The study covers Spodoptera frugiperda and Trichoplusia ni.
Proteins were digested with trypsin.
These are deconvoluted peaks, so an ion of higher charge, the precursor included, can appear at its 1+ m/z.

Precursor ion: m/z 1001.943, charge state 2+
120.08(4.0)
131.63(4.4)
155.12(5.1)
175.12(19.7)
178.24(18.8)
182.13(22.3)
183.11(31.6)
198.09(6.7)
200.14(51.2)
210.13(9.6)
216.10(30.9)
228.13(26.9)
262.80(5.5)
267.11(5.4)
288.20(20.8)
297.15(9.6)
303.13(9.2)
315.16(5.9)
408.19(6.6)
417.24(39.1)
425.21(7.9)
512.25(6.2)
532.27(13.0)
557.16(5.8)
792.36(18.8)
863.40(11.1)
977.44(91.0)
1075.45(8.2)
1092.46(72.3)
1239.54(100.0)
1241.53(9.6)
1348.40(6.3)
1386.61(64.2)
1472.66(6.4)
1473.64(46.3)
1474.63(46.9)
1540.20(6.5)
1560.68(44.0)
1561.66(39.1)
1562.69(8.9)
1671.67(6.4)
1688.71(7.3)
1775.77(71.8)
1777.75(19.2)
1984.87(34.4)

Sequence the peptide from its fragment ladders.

From precursor m/z 1001.943 and charge 2+, the neutral mass comes to 2001.871 Da.

The y ladder begins at 19.018 (water plus a proton) and is read from the C-terminus:
y1 175.12: +156.10 = R
y2 288.20: +113.08 = L/I
y3 417.24: +129.04 = E
y4 532.27: +115.03 = D
y6 792.36: +260.09 = a mass that would fit E + M
y7 863.40: +71.04 = A
y8 977.44: +114.04 = N
y9 1092.46: +115.02 = D
y10 1239.54: +147.08 = F
y11 1386.61: +147.07 = F
y12 1473.64: +87.03 = S
y13 1560.68: +87.04 = S
y15 1775.77: +215.09 = a mass that would fit N + T, or Q + S
From the last y ion up to MH+: 227.11 = a mass that would fit L/I + N, or Q + V

Stepping through the b ions from the N-terminus, beginning from a proton (1.007):
b2 228.13: +227.12 = a mass that would fit A + R, or L/I + N, or Q + V
b3 315.16: +87.03 = S

From b 315.16, y 1560.68 and the neutral mass: 128.05 = Q

Reading, N- to C-terminus: [gap 227.12]SQSSFFDNA[gap 260.09]DELR (unresolved stretches are given as masses). L stands for leucine or isoleucine, which have the same mass.

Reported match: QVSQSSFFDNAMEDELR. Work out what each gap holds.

Gap 227.12 -> QV (227.127)
Gap 260.09 -> ME (260.083)
Whole peptide: calculated 2001.874 Da, measured 2001.871.

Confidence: 99%
Labelled peaks: y1 at 175.12, y2 at 288.20, y3 at 417.24, y4 at 532.27, y6 at 792.36, y7 at 863.40, y8 at 977.44, y9 at 1092.46, y10 at 1239.54, y11 at 1386.61, y12 at 1473.64, y13 at 1560.68, y14 at 1688.71, y15 at 1775.77, b2 at 228.13, b3 at 315.16, y9-NH3 at 1075.45, y14-NH3 at 1671.67, b2-H2O at 210.13, b3-H2O at 297.15, b4-H2O at 425.21, b5-H2O at 512.25, a2 at 200.14, internal-SQ-H2O at 198.09, internal-SQ at 216.10, internal-SQS at 303.13, imm. F at 120.08